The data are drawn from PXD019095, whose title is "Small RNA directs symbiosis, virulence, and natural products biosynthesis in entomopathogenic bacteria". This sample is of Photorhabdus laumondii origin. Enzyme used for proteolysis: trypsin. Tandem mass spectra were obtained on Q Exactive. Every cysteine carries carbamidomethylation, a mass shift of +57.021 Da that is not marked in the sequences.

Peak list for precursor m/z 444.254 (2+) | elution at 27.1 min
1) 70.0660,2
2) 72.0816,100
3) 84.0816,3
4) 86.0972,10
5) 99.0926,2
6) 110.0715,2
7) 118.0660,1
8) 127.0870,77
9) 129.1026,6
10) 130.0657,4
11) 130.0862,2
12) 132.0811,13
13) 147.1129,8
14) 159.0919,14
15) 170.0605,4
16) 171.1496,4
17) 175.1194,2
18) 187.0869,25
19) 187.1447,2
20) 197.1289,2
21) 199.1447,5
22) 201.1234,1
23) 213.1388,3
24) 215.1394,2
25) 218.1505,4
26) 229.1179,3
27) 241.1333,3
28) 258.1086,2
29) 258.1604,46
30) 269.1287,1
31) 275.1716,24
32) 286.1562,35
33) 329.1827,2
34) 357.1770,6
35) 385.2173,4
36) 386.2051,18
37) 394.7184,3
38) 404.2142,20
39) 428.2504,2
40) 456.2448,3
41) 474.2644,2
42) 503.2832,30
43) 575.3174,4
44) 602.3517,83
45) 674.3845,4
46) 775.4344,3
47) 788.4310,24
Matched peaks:
147.1129,y1 +K
218.1505,y2 +A
275.1716,y3 +G
404.2142,y4 +E
503.2832,y5 +V
602.3517,y6 +V
788.4310,y7 +W
394.7184,y7++
286.1562,b2 +VW
129.1026,y1-H2O
130.0862,y1-NH3
201.1234,y2-NH3
386.2051,y4-H2O
258.1604,a2
171.1496,int VV-CO
199.1447,int VV
229.1179,int VE
258.1086,int EGA
357.1770,int VEGA
385.2173,int WVV
72.0816,imm(V)
84.0816,imm(K-NH3)
159.0919,imm(W)
ID: VWVVEGAK
Confidence: 0.99
Modified residues: none | Chemical formula: C42H66N10O11 | Theoretical neutral mass: 886.4913 Da | Backbone bonds with an ion: 7 of 7 | From protein: Large ribosomal subunit protein bL19 (rplS, Q7N798) | Position in protein: 30-37 | Stretches of unproven order: none